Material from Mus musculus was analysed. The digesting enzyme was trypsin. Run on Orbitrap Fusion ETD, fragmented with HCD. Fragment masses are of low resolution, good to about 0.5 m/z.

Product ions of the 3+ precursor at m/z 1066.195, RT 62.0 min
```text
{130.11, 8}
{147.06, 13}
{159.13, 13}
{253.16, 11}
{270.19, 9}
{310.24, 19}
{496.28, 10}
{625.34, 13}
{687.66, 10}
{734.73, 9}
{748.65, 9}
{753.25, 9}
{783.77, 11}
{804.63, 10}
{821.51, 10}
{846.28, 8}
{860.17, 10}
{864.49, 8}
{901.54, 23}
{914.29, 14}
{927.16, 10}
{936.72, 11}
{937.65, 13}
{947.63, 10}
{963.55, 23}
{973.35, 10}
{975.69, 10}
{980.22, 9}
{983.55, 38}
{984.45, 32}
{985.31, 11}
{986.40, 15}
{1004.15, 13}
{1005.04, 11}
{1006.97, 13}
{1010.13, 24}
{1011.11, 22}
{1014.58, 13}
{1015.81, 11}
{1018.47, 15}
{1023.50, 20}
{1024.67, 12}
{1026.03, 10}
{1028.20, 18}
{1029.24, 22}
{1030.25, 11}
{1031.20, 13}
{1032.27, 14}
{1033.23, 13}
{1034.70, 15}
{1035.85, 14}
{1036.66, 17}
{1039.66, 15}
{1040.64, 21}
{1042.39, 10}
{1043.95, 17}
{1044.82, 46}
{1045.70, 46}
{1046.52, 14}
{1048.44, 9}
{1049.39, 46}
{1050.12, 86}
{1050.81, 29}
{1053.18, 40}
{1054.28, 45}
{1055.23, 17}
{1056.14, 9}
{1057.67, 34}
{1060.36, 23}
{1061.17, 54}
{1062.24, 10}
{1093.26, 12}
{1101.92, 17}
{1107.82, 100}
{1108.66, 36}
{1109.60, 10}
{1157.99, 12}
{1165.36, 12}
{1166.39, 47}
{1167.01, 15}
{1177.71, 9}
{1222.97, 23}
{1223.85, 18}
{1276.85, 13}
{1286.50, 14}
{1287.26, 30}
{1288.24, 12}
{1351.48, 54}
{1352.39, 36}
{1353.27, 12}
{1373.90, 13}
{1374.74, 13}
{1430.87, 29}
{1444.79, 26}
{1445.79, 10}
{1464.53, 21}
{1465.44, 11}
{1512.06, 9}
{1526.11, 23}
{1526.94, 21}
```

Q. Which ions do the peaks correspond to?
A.
147.06	y_1
310.24	y_2
625.34	y_4
753.25	y_5
1107.82	y_17^2+
1165.36	y_18^2+
1464.53	y_23^2+
270.19	b_2
983.55	b_8
748.65	b_12^2+
1044.82	b_17^2+
1101.92	b_18^2+
1166.39	b_19^2+
1222.97	b_20^2+
1286.50	b_21^2+
1526.11	b_24^2+
130.11	y_1-NH3
253.16	b_2-NH3
496.28	y_3 or b_4
1351.48	y_21^2+ or b_22^2+
1060.36	parent-H2O^3+
159.13	imm. W

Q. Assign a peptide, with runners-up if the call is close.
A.
1. LRPEMLQDLRENTEFSELELQEWYK (near certain)

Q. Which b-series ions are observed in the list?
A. b2, b8, b12, b17, b18, b19, b20, b21 and b24.

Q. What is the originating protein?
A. Neuron-specific calcium-binding protein hippocalcin (Hpca, P84075), residues 8 to 32.

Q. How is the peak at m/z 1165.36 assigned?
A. Identity of m/z 1165.36: y_18^2+ - the last 18 residues (DLRENTEFSELELQEWYK), charge 2+.